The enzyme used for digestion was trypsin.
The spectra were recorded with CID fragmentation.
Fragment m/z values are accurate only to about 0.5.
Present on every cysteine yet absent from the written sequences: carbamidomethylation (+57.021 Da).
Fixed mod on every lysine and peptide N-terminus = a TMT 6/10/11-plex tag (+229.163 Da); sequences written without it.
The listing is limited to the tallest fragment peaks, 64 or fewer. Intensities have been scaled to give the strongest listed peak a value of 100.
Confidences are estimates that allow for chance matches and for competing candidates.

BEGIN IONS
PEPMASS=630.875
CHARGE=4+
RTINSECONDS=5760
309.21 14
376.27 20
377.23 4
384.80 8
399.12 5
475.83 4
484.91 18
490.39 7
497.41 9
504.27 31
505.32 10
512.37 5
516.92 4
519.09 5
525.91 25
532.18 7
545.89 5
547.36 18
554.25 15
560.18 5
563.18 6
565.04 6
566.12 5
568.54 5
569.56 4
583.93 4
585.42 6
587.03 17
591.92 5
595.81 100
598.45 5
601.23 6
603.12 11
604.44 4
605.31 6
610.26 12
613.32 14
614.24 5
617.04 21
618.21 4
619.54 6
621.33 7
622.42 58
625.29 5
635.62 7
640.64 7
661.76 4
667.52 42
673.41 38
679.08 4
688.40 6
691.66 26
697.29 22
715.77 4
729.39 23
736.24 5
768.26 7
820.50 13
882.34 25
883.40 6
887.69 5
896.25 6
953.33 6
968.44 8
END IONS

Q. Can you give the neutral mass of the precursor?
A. Taking the proton mass 1.00728 off the m/z and then multiplying by 4 gives 2519.471 Da.

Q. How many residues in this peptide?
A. The peptide has 21 residues.

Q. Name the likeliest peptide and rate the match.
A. {"APVSLANPAGTALPSVDLLQK": "99%"}

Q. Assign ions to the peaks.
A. [(595.81, "b11-H2O^2"), (504.27, "y2"), (882.34, "b7"), (525.91, "b9^2"), (697.29, "b5"), (376.27, "y1"), (554.25, "b10^2"), (309.21, "y3^2"), (505.32, "y2+i"), (497.41, "b3"), (384.80, "b6^2"), (768.26, "b6"), (883.40, "b7+i"), (377.23, "y1+i")]

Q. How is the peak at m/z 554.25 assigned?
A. The peak at m/z 554.25 is assigned to b10^2, which represents the first 10 residues (APVSLANPAG), charge 2+.

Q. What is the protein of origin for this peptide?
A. mRNA-decapping enzyme 1A (Dcp1a, Q91YD3), residues 396 to 416.

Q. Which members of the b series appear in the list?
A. b3, b5, b6, b7, b9 and b10.

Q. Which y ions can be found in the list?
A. y1, y2 and y3.